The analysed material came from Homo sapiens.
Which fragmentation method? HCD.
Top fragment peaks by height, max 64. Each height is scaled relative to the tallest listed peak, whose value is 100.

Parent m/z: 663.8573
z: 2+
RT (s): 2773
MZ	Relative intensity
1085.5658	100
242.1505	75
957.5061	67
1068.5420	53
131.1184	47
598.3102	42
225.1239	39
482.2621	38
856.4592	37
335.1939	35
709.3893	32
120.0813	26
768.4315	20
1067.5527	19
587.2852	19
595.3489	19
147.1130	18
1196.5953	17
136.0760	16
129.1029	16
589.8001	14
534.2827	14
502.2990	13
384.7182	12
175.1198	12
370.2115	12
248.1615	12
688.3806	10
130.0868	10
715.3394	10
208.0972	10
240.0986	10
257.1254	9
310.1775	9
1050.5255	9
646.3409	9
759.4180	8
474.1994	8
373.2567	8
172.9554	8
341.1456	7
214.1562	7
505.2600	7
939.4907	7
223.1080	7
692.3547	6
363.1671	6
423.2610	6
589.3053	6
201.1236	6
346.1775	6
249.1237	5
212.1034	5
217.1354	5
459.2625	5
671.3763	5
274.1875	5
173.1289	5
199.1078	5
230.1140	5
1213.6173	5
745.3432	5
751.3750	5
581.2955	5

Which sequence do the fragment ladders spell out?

Precursor (2+) at m/z 663.8573: neutral mass 1325.700 Da.

y series, reading in from the C-terminus, initial value water plus a proton (19.018):
y1 147.1130: +128.0952 = K
y2 248.1615: +101.0485 = T
y3 335.1939: +87.0324 = S
y4 482.2621: +147.0682 = F
y5 595.3489: +113.0868 = L/I
y6 709.3893: +114.0404 = N
y7 856.4592: +147.0699 = F
y8 957.5061: +101.0469 = T
y9 1085.5658: +128.0597 = Q
y10 1213.6173: +128.0515 = Q
What is left from the last y ion to MH+: 113.09 = L/I

b fragments, read from the N-terminus, starting with one proton (1.007):
b2 242.1505: +241.1432 = possibly L/I + Q
b3 370.2115: +128.0610 = Q

Peptide match IQQTFNLFSTK; calc. mass 1325.698 Da. Note that the steps do not separate L from I.

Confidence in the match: 99%
Peak annotations: 120.0813 immonium F; 129.1029 y1-H2O; 130.0868 y1-NH3; 147.1130 y1; 212.1034 int. QT-H2O; 214.1562 a2; 225.1239 b2-NH3; 230.1140 int. QT; 242.1505 b2; 248.1615 y2; 249.1237 int. TF; 257.1254 int. QQ; 335.1939 y3; 363.1671 int. TFN; 370.2115 b3; 482.2621 y4; 534.2827 y9-H2O++; 595.3489 y5; 598.3102 y10-H2O++; 709.3893 y6; 715.3394 b6-NH3; 856.4592 y7; 939.4907 y8-H2O; 957.5061 y8; 1067.5527 y9-H2O; 1068.5420 y9-NH3; 1085.5658 y9; 1196.5953 y10-NH3; 1213.6173 y10